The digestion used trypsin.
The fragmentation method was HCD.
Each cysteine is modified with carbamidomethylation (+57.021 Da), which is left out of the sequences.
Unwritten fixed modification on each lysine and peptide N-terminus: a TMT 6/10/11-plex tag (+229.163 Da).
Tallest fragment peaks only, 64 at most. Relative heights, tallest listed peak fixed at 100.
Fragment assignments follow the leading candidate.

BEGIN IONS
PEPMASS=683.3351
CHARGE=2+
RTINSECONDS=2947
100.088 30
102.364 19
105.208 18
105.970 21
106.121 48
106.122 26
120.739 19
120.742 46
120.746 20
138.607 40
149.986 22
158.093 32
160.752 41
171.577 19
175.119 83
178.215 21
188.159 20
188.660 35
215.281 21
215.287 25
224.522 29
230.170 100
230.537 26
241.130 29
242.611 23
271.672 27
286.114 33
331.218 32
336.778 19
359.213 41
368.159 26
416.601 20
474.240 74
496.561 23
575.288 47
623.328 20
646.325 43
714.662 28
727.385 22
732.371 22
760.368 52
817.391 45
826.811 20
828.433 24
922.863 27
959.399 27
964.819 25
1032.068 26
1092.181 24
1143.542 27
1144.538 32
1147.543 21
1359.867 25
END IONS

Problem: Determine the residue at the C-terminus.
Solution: It is arginine (R).

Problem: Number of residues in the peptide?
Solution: It has 10 residues.

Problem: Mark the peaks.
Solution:
y1+ +R: 175.119
b1+ +E: 359.213
b2+ +D: 474.240
b3+ +T: 575.288
b4+ +A: 646.325
b5+ +N: 760.368
b6+ +G: 817.391
y1-NH3+: 158.093
y7-CH4SO+: 727.385
y8-CH4SO+: 828.433
a1+: 331.218
a5+: 732.371
int NGN: 286.114
intact tag: 230.170

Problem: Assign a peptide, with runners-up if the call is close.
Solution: EDTANGNIM(+15.99)R
Match confidence: 99%

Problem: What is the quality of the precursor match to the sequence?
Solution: Compared with the calculated m/z (683.3351), the error amounts to -0.1 ppm.

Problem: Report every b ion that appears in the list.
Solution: b1, b2, b3, b4, b5 and b6.